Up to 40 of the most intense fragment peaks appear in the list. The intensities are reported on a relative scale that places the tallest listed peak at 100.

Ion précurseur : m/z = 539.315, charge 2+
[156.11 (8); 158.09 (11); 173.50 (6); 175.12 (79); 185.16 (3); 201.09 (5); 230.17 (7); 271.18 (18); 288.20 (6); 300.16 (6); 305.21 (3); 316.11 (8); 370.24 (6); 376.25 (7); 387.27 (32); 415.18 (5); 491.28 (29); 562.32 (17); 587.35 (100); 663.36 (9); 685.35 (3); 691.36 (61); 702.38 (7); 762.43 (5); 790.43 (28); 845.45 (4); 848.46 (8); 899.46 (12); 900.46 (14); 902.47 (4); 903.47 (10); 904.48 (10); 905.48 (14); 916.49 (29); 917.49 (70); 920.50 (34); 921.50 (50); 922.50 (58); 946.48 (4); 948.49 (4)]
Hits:
#1 (tmtpro)-ADAEVLR (confidence 99%)
Modifications: a TMTpro tag on the N-terminus | Elemental formula: C40[13C]7H81N11[15N]2O15 | Backbone bonds with an ion: 6 of 6 | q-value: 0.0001 | Taxon: Rattus norvegicus | Observed mass: 1076.615 Da
Ion assignments:
y_1 175.12
y_2 288.20
y_3 387.27
y_5 587.35
y_6 702.38
b_1 376.25
b_2 491.28
b_3 562.32
b_4 691.36
b_5 790.43
y_1-NH3 158.09
y_2-NH3 271.18
y_3-NH3 370.24
y_6-NH3 685.35
a_4 663.36
a_5 762.43
int. AE 201.09
int. AEV 300.16
int. DAE 316.11
int. DAEV 415.18
tag ion 305.21

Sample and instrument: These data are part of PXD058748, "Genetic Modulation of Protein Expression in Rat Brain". This one is from Rattus norvegicus. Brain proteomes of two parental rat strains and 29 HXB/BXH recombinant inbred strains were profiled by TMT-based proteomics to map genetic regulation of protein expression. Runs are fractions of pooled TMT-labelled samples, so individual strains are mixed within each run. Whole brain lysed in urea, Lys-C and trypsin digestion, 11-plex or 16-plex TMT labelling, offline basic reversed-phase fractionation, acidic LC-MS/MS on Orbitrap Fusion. Experimental condition: material: whole brain. The protease used was trypsin. Instrument: Orbitrap Fusion, HCD.